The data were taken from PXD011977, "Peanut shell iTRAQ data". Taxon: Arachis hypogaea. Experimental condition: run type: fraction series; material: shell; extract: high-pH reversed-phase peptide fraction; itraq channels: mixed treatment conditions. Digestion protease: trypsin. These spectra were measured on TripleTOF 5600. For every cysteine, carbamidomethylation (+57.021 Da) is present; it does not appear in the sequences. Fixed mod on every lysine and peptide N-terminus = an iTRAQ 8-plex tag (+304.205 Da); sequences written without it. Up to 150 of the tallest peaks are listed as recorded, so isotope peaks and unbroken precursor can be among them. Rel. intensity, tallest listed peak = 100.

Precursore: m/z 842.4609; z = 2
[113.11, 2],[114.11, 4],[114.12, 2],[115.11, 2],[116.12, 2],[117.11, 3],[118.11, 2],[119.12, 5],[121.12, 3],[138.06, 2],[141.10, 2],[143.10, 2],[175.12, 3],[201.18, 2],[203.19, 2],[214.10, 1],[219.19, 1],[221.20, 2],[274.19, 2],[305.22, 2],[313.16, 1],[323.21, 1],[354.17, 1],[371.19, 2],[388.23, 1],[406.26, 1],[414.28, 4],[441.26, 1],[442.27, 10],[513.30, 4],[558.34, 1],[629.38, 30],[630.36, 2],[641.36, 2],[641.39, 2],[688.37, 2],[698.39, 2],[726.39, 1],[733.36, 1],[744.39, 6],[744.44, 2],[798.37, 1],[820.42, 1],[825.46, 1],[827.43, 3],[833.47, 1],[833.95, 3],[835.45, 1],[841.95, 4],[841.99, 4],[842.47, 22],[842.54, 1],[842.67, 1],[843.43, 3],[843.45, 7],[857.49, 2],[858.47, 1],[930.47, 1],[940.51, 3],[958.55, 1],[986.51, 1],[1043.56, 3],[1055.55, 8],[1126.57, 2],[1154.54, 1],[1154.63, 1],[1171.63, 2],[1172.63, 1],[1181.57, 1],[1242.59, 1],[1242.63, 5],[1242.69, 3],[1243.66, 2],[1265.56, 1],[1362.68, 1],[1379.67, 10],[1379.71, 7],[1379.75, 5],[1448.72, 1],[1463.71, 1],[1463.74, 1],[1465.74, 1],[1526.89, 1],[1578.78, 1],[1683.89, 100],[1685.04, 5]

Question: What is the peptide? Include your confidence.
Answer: HAQGEIN[+0.9840]AGINVR (almost certain)

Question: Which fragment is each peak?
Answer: 113.11 reporter ion; 114.11 reporter ion; 114.12 reporter ion; 115.11 reporter ion; 116.12 reporter ion; 117.11 reporter ion; 118.11 reporter ion; 119.12 reporter ion; 121.12 reporter ion; 175.12 y1; 274.19 y2; 305.22 intact tag; 388.23 y3; 414.28 a1; 442.27 b1; 513.30 b2; 558.34 y5; 629.38 y6; 641.36 b3; 698.39 b4; 744.39 y7; 827.43 b5; 833.47 precursor-H2O++; 833.95 precursor-NH3++; 857.49 y8; 940.51 b6; 986.51 y9; 1043.56 y10; 1055.55 b7; 1126.57 b8; 1242.63 y12

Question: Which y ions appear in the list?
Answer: y1, y2, y3, y5, y6, y7, y8, y9, y10 and y12.

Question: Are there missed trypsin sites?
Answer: None present.

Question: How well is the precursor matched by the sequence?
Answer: Calculated m/z: 842.4576; error: +3.9 ppm.